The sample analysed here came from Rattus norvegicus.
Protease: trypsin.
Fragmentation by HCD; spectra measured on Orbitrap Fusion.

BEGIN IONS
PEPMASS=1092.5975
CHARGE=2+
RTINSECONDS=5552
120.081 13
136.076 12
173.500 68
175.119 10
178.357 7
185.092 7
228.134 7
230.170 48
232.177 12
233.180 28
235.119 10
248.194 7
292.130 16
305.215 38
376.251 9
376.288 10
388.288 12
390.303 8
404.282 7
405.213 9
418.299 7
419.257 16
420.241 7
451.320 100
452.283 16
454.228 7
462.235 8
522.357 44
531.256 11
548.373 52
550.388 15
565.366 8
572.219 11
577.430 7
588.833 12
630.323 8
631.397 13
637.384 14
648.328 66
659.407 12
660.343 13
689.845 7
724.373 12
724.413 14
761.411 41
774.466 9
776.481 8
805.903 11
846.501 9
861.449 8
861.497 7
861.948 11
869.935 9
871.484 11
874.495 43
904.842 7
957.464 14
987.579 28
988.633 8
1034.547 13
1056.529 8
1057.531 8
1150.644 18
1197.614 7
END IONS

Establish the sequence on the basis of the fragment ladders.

Precursor m/z 1092.5975 at 2+ works out to 2183.180 Da neutral mass.

Reading from the C-terminal end, the y series starts at water plus a proton (19.018):
y1 451.320: +432.302 = K(+304.21)
y2 522.357: +71.037 = A
y3 637.384: +115.027 = D
y4 724.413: +87.029 = S
y5 871.484: +147.071 = F
y6 1034.547: +163.063 = Y
y7 1197.614: +163.067 = Y
What remains between the final y ion and the whole peptide (MH+)? 986.57 = a stretch that the mass alone does not identify

b ions read from the N-terminal end; the starting point is a proton (1.007):
b1 419.257: +418.250 = N with the terminal +304.21
b3 648.328: +229.071 = a gap, perhaps D + N
b4 761.411: +113.083 = L/I
b5 874.495: +113.084 = L/I
b6 987.579: +113.084 = L/I
b7 1150.644: +163.065 = Y

Result: [TMTpro]-N<gap 229.071>LLLYYFSDAK[TMTpro], incomplete where a mass is shown. Each L may be isoleucine.

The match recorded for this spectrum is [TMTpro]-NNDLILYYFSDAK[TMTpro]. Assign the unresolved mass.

229.071: ND, 229.070 by calculation
Its calculated mass is 2183.176 Da, and the precursor gives 2183.180.

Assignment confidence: confident
Assignments:
451.320,y1
522.357,y2
637.384,y3
724.413,y4
871.484,y5
1034.547,y6
1197.614,y7
419.257,b1
648.328,b3
761.411,b4
874.495,b5
987.579,b6
1150.644,b7
846.501,a5
120.081,imm F
136.076,imm Y
305.215,intact tag